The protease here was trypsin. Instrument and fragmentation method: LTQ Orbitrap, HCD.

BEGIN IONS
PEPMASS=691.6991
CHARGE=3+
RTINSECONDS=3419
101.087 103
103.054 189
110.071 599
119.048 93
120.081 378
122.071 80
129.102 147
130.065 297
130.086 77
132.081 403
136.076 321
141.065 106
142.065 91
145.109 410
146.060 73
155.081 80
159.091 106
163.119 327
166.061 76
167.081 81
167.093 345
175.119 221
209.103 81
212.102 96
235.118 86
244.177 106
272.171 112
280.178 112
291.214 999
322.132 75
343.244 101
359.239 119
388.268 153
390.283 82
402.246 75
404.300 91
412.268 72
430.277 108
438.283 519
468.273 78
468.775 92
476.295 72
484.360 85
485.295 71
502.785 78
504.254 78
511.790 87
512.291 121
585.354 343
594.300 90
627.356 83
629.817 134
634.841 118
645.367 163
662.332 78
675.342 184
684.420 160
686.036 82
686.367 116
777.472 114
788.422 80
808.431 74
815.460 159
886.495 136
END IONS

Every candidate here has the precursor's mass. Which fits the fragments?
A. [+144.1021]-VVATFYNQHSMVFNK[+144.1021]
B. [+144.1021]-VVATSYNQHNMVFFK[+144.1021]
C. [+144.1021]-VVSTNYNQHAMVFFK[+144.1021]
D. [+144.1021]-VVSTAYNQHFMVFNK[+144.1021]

The answer is C. How many b and y ions match? 3 for A, 8 for B, 13 for C and 4 for D.

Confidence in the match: firm, 99%
Marked peaks:
H immonium	110.071
F immonium	120.081
Y immonium	136.076
whole tag	145.109
internal-HA	209.103
b1	244.177
y1	291.214
b2	343.244
b3-H2O	412.268
b3	430.277
y2	438.283
y3	585.354
b9(2+)	594.300
b5-H2O	627.356
b10(2+)	629.817
b5	645.367
y4	684.420
b6	808.431
y5	815.460
y6	886.495